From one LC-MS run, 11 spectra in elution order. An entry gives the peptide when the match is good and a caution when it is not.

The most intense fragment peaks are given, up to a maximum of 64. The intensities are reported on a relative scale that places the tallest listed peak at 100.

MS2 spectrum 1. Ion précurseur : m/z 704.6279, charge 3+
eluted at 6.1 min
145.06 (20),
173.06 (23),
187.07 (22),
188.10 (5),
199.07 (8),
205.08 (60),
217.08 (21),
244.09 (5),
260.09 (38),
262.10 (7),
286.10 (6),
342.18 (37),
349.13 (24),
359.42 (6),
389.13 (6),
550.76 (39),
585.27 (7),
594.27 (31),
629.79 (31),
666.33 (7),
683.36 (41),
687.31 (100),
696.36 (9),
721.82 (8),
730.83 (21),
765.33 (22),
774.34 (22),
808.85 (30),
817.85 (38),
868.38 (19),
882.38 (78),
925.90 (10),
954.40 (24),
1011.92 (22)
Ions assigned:
ion	m/z
int. GS	145.06
int. N[+0.9840]G	173.06
y2-H2O	187.07
int. ES-H2O	199.07
y2	205.08
int. ES	217.08
y3-H2O	244.09
int. N[+0.9840]GS	260.09
y3	262.10
b6 2+	342.18
y4	349.13
int. ESGD	389.13
b11 2+	550.76
b12-H2O 2+	585.27
b12 2+	594.27
b13 2+	629.79
b6-NH3	666.33
b6	683.36
b14 2+	687.31
b15-H2O 2+	721.82
b15 2+	730.83
b16-H2O 2+	765.33
b16 2+	774.34
b17-H2O 2+	808.85
b17 2+	817.85
b18 2+	882.38
b19 2+	925.90
b20 2+	954.40
b21 2+	1011.92
ID: RRPSAN[+0.9840]GSSGESADSSSESGDA
Assignment confidence: 0.95

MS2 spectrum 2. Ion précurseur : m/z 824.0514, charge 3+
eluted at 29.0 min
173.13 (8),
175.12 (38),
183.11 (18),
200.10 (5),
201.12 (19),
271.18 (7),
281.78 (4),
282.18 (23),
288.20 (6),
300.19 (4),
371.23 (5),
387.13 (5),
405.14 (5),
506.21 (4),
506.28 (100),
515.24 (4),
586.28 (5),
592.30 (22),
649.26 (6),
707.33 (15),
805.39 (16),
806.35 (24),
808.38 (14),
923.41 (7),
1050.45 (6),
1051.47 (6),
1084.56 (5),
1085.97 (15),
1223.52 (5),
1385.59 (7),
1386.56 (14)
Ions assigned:
ion	m/z
a2	173.13
y1	175.12
b2-H2O	183.11
int. AQ	200.10
b2	201.12
b3-H2O	282.18
b3	300.19
b4	371.23
y6	592.30
y7	707.33
y8	808.38
y9	923.41
y20 2+	1050.45
y10	1051.47
b11	1084.56
y21 2+	1085.97
y12	1223.52
y13	1386.56
ID: VTVAQADGDKVYGDQN[+0.9840]TDGSSSVR
Assignment confidence: 0.90

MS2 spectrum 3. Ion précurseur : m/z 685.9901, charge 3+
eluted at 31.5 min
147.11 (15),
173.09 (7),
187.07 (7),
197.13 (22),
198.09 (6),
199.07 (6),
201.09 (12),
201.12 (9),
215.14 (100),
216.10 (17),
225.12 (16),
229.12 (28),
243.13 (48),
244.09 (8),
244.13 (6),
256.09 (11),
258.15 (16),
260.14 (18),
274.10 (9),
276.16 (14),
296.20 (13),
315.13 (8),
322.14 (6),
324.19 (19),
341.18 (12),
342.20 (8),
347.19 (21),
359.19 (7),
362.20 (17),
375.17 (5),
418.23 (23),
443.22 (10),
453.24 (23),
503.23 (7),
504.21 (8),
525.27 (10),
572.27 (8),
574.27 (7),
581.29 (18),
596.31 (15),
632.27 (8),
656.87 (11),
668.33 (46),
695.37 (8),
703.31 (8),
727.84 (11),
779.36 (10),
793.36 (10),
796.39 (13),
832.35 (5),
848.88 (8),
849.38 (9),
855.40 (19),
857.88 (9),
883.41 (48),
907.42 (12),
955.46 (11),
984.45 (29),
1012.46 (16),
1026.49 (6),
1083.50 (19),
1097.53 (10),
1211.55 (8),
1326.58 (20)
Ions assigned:
ion	m/z
y1	147.11
int. AE-CO	173.09
int. SQ-H2O	198.09
int. AE	201.09
int. VE-CO	201.12
a2	215.14
int. SQ	216.10
b2-H2O	225.12
int. VE	229.12
b2	243.13
int. N[+0.9840]Q	244.09
y2-H2O	258.15
int. MK	260.14
y2	276.16
int. N[+0.9840]QA	315.13
int. SYA	322.14
b3-H2O	324.19
b3	342.20
y3	347.19
int. MKN[+0.9840]	375.17
y4	418.23
int. KN[+0.9840]QA	443.22
b4-H2O	453.24
int. MKN[+0.9840]Q	503.23
int. EMKN[+0.9840]	504.21
y5	581.29
y6	668.33
y13 2+	727.84
y7-NH3	779.36
y14 2+	793.36
y7	796.39
y15-H2O 2+	848.88
y15-NH3 2+	849.38
y15 2+	857.88
y8	883.41
y16 2+	907.42
b8-H2O	955.46
y9	1012.46
b9-H2O	1026.49
y10	1083.50
y11	1211.55
y12	1326.58
ID: ELVEMKN[+0.9840]QAESQSYAAEK
Assignment confidence: 0.95

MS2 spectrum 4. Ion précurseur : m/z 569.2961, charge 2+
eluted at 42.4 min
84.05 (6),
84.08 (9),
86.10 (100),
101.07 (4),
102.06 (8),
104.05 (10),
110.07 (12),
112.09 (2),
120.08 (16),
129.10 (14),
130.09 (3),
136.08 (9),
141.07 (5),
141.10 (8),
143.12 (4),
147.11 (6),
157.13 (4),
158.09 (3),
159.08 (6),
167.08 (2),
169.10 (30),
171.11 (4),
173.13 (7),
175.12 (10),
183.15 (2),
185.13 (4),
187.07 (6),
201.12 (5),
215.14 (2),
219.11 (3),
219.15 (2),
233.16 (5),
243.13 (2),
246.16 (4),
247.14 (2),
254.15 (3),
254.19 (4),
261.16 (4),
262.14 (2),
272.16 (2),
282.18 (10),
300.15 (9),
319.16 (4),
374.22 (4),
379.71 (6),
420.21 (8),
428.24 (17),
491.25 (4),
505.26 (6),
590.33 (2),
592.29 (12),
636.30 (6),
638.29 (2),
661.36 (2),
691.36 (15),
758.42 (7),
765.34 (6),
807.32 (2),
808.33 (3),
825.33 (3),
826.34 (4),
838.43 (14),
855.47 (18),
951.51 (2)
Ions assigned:
ion	m/z
imm(K-NH3)	84.08
imm(L/I)	86.10
imm(F)	120.08
y1-H2O	129.10
y1-NH3	130.09
y1	147.11
a2	159.08
int. VT-CO	173.13
b2	187.07
int. VT	201.12
int. FV-CO	219.15
int. IF-CO	233.16
int. FV	247.14
int. IF	261.16
y2	262.14
a3	272.16
b3	300.15
y3	319.16
y4	420.21
y5	491.25
y6	592.29
y7	691.36
y8	838.43
y9	951.51
ID: ADIFVTATGN[+0.9840]K
Assignment confidence: 0.98

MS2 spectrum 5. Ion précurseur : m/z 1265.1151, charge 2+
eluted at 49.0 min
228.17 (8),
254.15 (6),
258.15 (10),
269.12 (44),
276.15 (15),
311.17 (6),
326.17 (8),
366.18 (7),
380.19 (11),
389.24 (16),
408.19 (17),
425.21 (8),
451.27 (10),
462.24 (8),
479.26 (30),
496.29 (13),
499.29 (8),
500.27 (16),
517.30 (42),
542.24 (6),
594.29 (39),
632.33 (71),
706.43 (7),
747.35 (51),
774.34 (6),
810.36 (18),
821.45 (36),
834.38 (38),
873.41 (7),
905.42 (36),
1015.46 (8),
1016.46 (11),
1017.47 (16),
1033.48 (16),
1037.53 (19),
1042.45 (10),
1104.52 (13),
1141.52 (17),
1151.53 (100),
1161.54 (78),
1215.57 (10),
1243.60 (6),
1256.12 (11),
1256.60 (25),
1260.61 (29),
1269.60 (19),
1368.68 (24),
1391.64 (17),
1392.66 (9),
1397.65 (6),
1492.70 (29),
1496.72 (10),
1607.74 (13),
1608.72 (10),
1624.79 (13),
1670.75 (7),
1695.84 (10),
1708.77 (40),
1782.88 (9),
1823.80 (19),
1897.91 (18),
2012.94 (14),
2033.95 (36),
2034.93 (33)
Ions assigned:
ion	m/z
b2	228.17
y2-H2O	258.15
int. PGN	269.12
y2	276.15
int. PLD	326.17
int. PGNP	366.18
y3	389.24
b5-NH3	479.26
b5	496.29
y4-H2O	499.29
y4-NH3	500.27
y4	517.30
int. PLDTD	542.24
int. PGNPLD	594.29
y5	632.33
b7	706.43
y6	747.35
b8	821.45
y7	834.38
y8	905.42
y9-H2O	1015.46
y9-NH3	1016.46
y19 2+	1017.47
y9	1033.48
b10	1037.53
y10	1104.52
y22 2+	1151.53
y11	1161.54
y23 2+	1215.57
parent-NH3 2+	1256.60
y12	1260.61
b12	1269.60
b13	1368.68
y13	1391.64
y14	1492.70
b16	1624.79
b17	1695.84
y16	1708.77
b18	1782.88
y17	1823.80
b19	1897.91
b20	2012.94
y19	2033.95
ID: VKPGNPLDTDTMVGAQASN[+0.9840]DQLEK
Assignment confidence: 0.99

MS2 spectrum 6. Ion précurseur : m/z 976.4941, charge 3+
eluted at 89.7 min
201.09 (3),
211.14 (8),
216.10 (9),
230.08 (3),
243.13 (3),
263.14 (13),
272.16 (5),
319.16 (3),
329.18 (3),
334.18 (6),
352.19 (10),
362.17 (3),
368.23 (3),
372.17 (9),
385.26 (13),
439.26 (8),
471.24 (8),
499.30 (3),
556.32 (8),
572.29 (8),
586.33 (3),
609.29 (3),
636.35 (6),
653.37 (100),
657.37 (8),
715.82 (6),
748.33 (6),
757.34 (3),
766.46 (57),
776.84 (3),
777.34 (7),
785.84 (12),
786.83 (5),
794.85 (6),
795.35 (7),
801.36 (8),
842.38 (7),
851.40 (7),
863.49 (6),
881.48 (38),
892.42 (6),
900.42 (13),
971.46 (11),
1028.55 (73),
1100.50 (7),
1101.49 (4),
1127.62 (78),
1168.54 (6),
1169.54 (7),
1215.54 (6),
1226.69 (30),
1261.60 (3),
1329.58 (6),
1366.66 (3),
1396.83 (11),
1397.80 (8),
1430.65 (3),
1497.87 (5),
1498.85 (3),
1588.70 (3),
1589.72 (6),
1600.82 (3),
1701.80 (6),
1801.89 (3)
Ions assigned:
ion	m/z
int. AE	201.09
int. LP	211.14
int. TN	216.10
int. NN[+0.9840]	230.08
int. TGL	272.16
int. VFD	362.17
y3-NH3	368.23
b3	372.17
y3	385.26
b4	471.24
y4	499.30
y5	556.32
b5	572.29
y6-NH3	636.35
y6	653.37
b13 2+	715.82
b14-H2O 2+	757.34
y7	766.46
b15-H2O 2+	785.84
b15 2+	794.85
b15 2+ M+1	795.35
b7	801.36
b16-H2O 2+	842.38
b16 2+	851.40
y8-H2O	863.49
y8	881.48
b17-NH3 2+	892.42
b8	900.42
b9	971.46
y9	1028.55
b10	1100.50
y10	1127.62
b11	1215.54
y11	1226.69
b12	1329.58
b13	1430.65
b15	1588.70
b16	1701.80
ID: YAHVTNN[+0.9840]VAEDNTTGLVVFDLPGNPIR
Assignment confidence: 0.55
Other possibilities: YAHVTN[+0.9840]NVAEDNTTGLVVFDLPGNPIR (prob. 0.45)

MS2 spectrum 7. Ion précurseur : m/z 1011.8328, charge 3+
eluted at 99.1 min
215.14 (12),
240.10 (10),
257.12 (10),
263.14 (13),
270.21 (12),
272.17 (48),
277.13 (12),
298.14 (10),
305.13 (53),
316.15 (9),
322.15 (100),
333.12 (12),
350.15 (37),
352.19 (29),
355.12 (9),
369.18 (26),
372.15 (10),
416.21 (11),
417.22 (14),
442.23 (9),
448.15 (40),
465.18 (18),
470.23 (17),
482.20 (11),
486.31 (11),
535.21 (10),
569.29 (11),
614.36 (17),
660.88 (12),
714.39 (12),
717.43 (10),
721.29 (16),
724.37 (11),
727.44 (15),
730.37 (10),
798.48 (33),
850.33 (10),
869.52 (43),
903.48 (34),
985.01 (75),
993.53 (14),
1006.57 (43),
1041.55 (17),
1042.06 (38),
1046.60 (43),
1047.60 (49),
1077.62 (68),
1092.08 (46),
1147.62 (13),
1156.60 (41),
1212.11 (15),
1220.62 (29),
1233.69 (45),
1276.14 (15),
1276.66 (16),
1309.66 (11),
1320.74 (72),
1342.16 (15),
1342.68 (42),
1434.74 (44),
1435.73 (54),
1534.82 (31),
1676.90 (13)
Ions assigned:
ion	m/z
int. TL	215.14
int. QQ	257.12
y2	272.17
a2	322.15
b2	350.15
int. DQQ	372.15
b3	465.18
y4	486.31
int. YDQQ	535.21
y5	614.36
y13 2+	660.88
y14 2+	717.43
b5	721.29
y6	727.44
y7	798.48
b6	850.33
y8	869.52
y17 2+	903.48
y18 2+	985.01
y9	1006.57
y19 2+	1041.55
y19 2+ M+1	1042.06
y10	1077.62
y20 2+	1092.08
y21 2+	1156.60
y22-NH3 2+	1212.11
y22 2+	1220.62
y12	1233.69
y23-NH3 2+	1276.14
y13	1320.74
y24 2+	1342.16
y16	1676.90
ID: WYDQQETLYEENLSGVAHAALQTLPR as its M+1 isotope
Assignment confidence: 0.99

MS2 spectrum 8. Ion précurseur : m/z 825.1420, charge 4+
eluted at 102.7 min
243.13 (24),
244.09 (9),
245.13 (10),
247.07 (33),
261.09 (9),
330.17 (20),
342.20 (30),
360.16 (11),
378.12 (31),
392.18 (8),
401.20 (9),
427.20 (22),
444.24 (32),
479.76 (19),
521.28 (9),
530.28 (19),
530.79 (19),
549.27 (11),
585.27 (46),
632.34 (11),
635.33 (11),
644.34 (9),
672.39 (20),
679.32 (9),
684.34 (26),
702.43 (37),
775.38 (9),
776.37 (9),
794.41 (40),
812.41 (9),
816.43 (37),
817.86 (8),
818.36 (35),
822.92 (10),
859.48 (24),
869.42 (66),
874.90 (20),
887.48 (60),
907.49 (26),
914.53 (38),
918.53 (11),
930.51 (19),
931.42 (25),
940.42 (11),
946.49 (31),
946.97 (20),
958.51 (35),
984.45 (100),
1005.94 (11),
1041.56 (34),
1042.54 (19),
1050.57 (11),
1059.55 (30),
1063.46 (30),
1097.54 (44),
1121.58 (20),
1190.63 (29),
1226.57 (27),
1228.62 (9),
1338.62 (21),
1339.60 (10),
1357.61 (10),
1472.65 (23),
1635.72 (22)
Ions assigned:
ion	m/z
int. EL	243.13
int. ML	245.13
int. DM	247.07
int. ME	261.09
int. TID	330.17
int. IDM	360.16
int. DMM	378.12
int. LYD	392.18
y3	427.20
b9 2+	444.24
b10 2+	479.76
b11-H2O 2+	521.28
b11 2+	530.28
b11 2+ M+1	530.79
y10 2+	549.27
y5	585.27
b13-H2O 2+	635.33
b13 2+	644.34
b6	672.39
y12 2+	679.32
y6	684.34
b15 2+	775.38
y7	812.41
b8	816.43
y14 2+	818.36
b16-H2O 2+	822.92
a9	859.48
y8	869.42
y15 2+	874.90
b9	887.48
y16-H2O 2+	931.42
y16 2+	940.42
b10	958.51
y9	984.45
y17 2+	1005.94
b11-H2O	1041.56
b11-NH3	1042.54
b11	1059.55
y18 2+	1063.46
y10	1097.54
y11	1226.57
y12-H2O	1339.60
y12	1357.61
y13	1472.65
y14	1635.72
ID: FRLPGTSGAATIDMMLYDMELN[+0.9840]GQVSAHDR
Assignment confidence: 0.99

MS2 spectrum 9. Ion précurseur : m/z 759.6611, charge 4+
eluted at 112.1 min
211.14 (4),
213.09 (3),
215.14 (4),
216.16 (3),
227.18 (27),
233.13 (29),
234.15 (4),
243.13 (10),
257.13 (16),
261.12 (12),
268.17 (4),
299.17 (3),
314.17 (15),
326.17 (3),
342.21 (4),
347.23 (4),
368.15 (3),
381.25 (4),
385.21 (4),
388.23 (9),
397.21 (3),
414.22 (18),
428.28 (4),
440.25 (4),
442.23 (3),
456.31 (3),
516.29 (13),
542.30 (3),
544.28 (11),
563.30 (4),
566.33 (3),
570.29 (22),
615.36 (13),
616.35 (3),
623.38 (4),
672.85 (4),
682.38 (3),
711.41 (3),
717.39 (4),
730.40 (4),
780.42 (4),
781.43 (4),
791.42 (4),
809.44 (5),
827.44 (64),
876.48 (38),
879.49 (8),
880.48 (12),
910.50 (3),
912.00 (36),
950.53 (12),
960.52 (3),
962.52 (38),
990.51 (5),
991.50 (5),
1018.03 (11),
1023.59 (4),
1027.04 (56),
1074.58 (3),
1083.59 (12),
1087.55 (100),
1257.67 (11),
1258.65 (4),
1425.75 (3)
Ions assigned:
ion	m/z
int. PL	211.14
int. PD	213.09
int. LE-CO	215.14
int. PY-CO	233.13
int. LE	243.13
int. AGQ	257.13
int. PY	261.12
int. GLP	268.17
int. VAQ	299.17
b3	314.17
int. PLVA	381.25
b4	385.21
y4	388.23
y8 2+	414.22
b5	442.23
y10 2+	544.28
b6	570.29
y6	615.36
int. PLVALE	623.38
b8	780.42
b8 M+1	781.43
y8	827.44
b9	879.49
b10	950.53
y9	990.51
y10	1087.55
y12	1257.67
y28 2+	1425.75
ID: ALEAGQPLVALETSVVAQGLPYPDNLAAAR as its M+1 isotope
Assignment confidence: 0.90

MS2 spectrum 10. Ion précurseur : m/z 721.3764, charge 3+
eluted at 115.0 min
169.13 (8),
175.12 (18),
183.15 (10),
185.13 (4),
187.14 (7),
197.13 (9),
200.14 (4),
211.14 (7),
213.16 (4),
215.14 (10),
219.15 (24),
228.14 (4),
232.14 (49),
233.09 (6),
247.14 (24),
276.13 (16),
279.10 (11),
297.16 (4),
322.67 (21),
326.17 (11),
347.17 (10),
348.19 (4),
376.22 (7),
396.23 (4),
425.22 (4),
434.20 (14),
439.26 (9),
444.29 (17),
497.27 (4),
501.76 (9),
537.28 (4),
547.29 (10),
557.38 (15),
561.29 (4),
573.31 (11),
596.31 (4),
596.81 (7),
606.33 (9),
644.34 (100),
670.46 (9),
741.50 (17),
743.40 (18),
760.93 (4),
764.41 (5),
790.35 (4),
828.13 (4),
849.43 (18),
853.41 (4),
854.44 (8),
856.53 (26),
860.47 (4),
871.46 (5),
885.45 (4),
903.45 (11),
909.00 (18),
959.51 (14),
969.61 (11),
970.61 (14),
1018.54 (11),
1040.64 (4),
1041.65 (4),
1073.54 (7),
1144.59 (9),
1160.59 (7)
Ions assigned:
ion	m/z
int. PV-CO	169.13
y1	175.12
int. PL-CO	183.15
int. PV	197.13
int. QV-CO	200.14
int. PL	211.14
int. IV	213.16
int. QV	228.14
y2	232.14
int. FQ	276.13
b2	279.10
y6 2+	322.67
int. PVE	326.17
y3	347.17
y4	434.20
int. PVEI	439.26
y5	547.29
y6	644.34
y7	743.40
b7	790.35
y8-NH3	854.44
y8	871.46
b8	903.45
y9	1018.54
b10	1073.54
b11	1144.59
y11	1160.59
ID: YDVSPVEIVAAFQVPLSN[+0.9840]GR
Assignment confidence: 0.99

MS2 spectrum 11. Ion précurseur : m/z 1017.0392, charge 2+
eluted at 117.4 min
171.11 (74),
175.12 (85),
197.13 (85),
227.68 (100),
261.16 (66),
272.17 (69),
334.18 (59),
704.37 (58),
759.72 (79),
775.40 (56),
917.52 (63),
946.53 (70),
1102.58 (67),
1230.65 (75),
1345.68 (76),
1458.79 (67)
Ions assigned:
ion	m/z
y1	175.12
b3	334.18
y7	704.37
y11	1102.58
b12	1230.65
y14	1345.68
ID: SVFIQLDGAGQ[+0.9840]LVAANSVSR
Assignment confidence: 0.40
Other possibilities: SVFIQLDGAGQLVAAN[+0.9840]SVSR (prob. 0.30); other (prob. 0.30)

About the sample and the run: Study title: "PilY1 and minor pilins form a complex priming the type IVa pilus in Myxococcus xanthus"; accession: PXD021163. The sample material stems from Myxococcus xanthus DK 1622. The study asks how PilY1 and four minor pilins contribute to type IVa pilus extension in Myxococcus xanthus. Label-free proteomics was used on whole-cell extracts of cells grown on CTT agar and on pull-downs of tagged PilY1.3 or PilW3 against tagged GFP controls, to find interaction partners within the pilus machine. Recorded for this sample: strain: DK1622 derivative. The proteins were cleaved with trypsin. Data acquired on Q Exactive.